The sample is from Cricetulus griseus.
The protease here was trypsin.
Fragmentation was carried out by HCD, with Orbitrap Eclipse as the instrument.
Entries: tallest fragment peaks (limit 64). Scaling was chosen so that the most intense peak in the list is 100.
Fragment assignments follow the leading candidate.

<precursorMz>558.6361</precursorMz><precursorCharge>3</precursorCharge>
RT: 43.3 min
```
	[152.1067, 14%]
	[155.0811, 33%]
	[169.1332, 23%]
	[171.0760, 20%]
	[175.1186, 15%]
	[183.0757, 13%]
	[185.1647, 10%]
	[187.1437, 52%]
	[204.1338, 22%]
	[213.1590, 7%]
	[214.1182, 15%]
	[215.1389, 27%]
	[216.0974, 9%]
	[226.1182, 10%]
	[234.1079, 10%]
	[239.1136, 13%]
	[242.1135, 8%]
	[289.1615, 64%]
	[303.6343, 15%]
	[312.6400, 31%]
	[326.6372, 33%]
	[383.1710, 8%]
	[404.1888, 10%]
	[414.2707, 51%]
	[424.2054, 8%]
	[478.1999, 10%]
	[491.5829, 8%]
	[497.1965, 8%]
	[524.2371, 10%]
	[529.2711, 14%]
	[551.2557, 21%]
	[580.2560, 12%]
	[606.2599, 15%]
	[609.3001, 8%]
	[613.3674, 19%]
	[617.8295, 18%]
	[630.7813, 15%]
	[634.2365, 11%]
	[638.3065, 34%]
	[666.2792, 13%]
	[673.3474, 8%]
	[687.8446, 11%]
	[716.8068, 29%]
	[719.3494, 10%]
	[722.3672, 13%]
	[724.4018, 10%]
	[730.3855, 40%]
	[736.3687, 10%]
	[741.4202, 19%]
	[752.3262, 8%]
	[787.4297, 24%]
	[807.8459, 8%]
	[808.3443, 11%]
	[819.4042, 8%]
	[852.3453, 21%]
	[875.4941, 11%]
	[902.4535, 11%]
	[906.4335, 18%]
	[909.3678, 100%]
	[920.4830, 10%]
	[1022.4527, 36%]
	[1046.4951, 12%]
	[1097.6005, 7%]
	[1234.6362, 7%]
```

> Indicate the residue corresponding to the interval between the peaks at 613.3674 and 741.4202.
A difference of 128.0528 is observed; it matches glutamine (Q), residue mass 128.0586.

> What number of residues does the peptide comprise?
15 residues long.

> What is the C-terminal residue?
Lysine (K)

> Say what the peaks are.
187.1437 a2, 204.1338 y2, 215.1389 b2, 289.1615 b5 2+, 414.2707 y4, 606.2599 int. PQHDQ, 613.3674 y6, 617.8295 y11 2+, 673.3474 y12-NH3 2+, 719.3494 int. PQHDQI, 724.4018 y7-NH3, 730.3855 y13 2+, 741.4202 y7, 1097.6005 y10

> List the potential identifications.
LTPQHDQIQAQPLGK (secure)

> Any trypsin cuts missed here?
No missed sites.

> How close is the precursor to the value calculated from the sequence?
Calc. m/z 558.6372, error -1.9 ppm.